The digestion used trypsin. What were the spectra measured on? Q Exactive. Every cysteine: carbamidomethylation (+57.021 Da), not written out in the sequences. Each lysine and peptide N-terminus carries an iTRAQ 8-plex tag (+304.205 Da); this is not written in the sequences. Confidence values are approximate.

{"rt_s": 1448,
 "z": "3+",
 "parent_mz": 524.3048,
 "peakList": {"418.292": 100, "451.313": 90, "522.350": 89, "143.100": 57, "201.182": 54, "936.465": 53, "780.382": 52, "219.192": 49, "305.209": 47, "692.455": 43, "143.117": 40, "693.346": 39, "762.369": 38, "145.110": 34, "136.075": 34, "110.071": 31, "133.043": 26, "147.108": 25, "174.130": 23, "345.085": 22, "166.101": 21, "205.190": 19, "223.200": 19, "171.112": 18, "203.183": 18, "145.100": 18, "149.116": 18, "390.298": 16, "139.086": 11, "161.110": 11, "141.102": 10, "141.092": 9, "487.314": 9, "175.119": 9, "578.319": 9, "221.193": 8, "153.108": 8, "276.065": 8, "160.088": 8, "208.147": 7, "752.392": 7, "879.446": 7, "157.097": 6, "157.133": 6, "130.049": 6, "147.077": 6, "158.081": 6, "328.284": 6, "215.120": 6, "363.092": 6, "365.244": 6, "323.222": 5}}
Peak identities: [(451.313, "y1"), (522.350, "y2"), (692.455, "y4"), (418.292, "b1"), (578.319, "b2"), (693.346, "b3"), (780.382, "b4"), (879.446, "b5"), (936.465, "b6"), (762.369, "b4-18"), (390.298, "a1"), (143.117, "GL-28 internal"), (157.097, "VG internal"), (171.112, "GL internal"), (345.085, "CDS-18 internal"), (363.092, "CDS internal"), (133.043, "immonium C(cam)"), (305.209, "cleaved tag")]
Best candidate: ICDSVGLAK
Match probability: 0.99
Modifications: only the fixed ones
Elemental formula: C54[13C]14H119N17[15N]2O20S
Error: -5.4 ppm
Bond coverage: 8 of 8
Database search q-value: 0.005
Precursor neutral mass: 1569.893 Da
Stretches of unproven order: none